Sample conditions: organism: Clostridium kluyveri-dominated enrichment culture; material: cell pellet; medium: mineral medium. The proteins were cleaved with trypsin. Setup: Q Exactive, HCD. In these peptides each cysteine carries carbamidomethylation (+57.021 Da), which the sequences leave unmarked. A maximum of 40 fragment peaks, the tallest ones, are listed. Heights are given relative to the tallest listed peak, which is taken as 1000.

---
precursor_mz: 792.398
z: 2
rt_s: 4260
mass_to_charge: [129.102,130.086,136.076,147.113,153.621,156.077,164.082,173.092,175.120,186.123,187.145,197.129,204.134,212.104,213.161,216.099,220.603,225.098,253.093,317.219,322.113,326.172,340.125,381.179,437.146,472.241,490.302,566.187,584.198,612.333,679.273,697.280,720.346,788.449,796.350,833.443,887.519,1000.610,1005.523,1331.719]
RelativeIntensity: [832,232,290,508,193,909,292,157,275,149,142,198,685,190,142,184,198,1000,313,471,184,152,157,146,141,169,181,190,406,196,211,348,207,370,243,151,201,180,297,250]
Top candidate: N(deam)HSDEIVGATEIIGK, probability 0.99
PTMs: deamidation on N1
Matched intensity: 63%
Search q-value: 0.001
Measured neutral mass: 1582.781 Da
Order not fixed by the main ion series: N1-H2, D4-E5, G8-I12
Peak identities: 225.10 (a2), 129.10 (y1-H2O), 204.13 (y2), 147.11 (y1), 317.22 (y3), 584.20 (b5), 788.45 (y8), 697.28 (b6), 253.09 (b2), 1331.72 (y13), 796.35 (b7), 130.09 (y1-NH3), 679.27 (b6-H2O), 887.52 (y9), 566.19 (b5-H2O), 322.11 (b3-H2O), 1000.61 (y10), 340.13 (b3), 173.09 (int(AT)), 186.12 (y2-H2O), 213.16 (int(IV)), 437.15 (b4-H2O)